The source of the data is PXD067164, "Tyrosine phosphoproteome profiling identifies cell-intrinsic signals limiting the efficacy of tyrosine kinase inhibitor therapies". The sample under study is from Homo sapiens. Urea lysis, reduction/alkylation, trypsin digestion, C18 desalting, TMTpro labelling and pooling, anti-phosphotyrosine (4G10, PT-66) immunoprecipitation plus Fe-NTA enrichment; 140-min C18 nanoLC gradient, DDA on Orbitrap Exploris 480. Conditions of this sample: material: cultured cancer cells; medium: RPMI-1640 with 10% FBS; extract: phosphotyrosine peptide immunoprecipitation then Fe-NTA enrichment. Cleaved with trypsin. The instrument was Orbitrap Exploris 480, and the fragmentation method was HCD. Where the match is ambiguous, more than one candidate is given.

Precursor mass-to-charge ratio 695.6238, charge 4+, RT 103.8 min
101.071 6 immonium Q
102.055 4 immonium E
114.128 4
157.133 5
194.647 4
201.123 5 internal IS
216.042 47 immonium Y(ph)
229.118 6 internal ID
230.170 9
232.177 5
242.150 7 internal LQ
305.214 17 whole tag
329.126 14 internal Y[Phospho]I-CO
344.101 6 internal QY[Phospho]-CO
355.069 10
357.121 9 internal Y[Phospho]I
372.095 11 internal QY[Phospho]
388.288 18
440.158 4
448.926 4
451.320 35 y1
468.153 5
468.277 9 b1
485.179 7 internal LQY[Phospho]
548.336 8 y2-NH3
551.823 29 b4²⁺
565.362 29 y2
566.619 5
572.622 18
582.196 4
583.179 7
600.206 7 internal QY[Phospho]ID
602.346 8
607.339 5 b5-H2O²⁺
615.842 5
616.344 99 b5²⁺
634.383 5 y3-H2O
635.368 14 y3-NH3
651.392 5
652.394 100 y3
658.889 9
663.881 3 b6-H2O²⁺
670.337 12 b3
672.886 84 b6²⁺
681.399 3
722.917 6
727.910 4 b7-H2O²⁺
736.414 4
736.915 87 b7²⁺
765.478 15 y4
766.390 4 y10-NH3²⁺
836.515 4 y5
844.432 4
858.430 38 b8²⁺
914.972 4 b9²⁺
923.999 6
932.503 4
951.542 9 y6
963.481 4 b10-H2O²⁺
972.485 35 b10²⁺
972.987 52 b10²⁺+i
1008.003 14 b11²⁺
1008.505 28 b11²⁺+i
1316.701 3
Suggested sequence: [TMTpro]-YSDK[TMTpro]ELQY[Phospho]IDAISNK[TMTpro], probability 0.99
Mass error: -0.1 ppm
Intensity explained: 85%
Bond coverage: 13 of 14
Protein match: BAR/IMD domain-containing adapter protein 2 (BAIAP2, Q9UQB8)
Protein positions: 157-171
Taxon: Homo sapiens
Measured neutral mass: 2778.466 Da